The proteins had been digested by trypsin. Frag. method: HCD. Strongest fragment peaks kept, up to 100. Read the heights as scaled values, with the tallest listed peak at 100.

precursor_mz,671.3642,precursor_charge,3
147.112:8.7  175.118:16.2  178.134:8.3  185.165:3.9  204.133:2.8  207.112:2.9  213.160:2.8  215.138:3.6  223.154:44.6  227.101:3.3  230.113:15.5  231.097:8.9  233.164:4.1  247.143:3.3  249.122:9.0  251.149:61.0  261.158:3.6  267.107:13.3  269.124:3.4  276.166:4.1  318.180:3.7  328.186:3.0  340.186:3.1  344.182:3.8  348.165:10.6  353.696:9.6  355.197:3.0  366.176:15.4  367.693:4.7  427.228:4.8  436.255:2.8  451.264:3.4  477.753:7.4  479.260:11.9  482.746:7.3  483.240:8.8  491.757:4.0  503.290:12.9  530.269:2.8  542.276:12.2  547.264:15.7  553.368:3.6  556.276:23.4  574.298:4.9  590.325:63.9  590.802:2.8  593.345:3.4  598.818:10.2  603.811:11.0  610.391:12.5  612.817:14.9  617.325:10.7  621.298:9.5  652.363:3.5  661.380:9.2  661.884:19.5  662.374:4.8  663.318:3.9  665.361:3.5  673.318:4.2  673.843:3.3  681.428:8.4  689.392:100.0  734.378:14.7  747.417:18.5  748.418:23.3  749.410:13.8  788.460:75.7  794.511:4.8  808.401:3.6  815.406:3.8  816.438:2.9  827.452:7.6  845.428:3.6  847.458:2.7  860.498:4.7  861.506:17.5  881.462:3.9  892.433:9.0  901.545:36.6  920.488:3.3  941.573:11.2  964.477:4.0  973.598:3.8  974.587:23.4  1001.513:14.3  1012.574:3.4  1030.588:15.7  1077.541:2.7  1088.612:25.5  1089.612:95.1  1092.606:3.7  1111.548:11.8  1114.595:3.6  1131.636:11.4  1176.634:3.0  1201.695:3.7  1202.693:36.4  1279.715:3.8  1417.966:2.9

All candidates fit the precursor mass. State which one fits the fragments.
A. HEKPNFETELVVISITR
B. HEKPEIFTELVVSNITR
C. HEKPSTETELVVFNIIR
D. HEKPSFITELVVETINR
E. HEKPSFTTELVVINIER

Option B: HEKPEIFTELVVSNITR. A count of matched b and y ions gives 3 for A, 17 for B, 2 for C, 3 for D and 3 for E.

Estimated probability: 99%
Peaks accounted for:
mz,ion
175.118,y(1)+
185.165,internal LV-CO
213.160,internal LV
215.138,internal IT
227.101,internal PE
231.097,internal TE
233.164,internal IF-CO
249.122,internal FT
261.158,internal IF
267.107,b(2)+
276.166,y(2)+
340.186,internal PEI
344.182,internal TEL
355.197,internal EKP
367.693,b(6)++
482.746,b(8)-H2O++
483.240,b(8)-NH3++
491.757,b(8)++
503.290,y(4)+
547.264,b(9)-H2O++
556.276,b(9)++
590.325,y(5)+
603.811,b(10)-H2O++
612.817,b(10)++
621.298,b(5)+
665.361,p-H2O+++
689.392,y(6)+
734.378,b(6)+
788.460,y(7)+
901.545,y(8)+
964.477,b(8)-H2O+
1012.574,y(9)-H2O+
1030.588,y(9)+
1111.548,b(9)+
1114.595,y(10)-NH3+
1131.636,y(10)+